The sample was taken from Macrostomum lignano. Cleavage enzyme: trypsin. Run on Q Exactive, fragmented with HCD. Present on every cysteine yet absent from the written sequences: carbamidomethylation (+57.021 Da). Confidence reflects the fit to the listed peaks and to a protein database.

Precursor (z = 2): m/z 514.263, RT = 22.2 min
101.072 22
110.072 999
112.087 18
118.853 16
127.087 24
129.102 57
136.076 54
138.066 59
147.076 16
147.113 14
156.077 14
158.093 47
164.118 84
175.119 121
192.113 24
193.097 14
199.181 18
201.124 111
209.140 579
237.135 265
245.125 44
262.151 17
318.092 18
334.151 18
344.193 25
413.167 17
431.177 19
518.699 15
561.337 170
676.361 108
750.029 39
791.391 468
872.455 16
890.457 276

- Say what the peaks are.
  {"175.119": "y1", "262.151": "y2", "561.337": "y5", "676.361": "y6", "791.391": "y7", "890.457": "y8", "237.135": "b2", "158.093": "y1-NH3", "245.125": "y2-NH3", "344.193": "y3-NH3", "872.455": "y8-H2O", "209.140": "a2", "201.124": "int. SL", "318.092": "int. DDS", "431.177": "int. DDSL", "110.072": "immonium H", "112.087": "immonium R-NH3"}

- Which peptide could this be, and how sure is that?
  {"HVDDSLVSR": "99%"}

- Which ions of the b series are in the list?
  b2.

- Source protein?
  SPATA6 domain-containing protein (A0A1I8HSZ8), residues 544 to 552 (other genes whose proteins hold it: 3).